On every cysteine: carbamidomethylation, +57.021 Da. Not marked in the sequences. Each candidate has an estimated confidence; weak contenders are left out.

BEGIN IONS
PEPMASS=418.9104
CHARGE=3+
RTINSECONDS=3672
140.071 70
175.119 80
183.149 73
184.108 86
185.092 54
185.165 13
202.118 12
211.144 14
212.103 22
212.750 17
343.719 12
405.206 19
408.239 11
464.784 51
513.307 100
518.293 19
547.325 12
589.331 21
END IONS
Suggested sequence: QTPIEEIIRR
ID confidence: 99%
Elemental formula: C54H95N17O17; Calculated monoisotopic mass: 1253.7092 Da; Intensity explained: 55%; Observed mass: 1253.709 Da; Stretches of unproven order: Q1-T2, E6-R9
Labelled peaks: y1 = 175.119; int(PI-CO) = 183.149; a2 = 202.118; int(PI) = 211.144; b2-H2O = 212.103; y5 2+ = 343.719; y6 2+ = 408.239; y7 2+ = 464.784; y8 2+ = 513.307

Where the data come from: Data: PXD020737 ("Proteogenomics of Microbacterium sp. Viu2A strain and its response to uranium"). Derived from Microbacterium sp. Sample details: strain: Viu2A. For digestion, trypsin was used. Measurements were performed with Q Exactive HF as the instrument.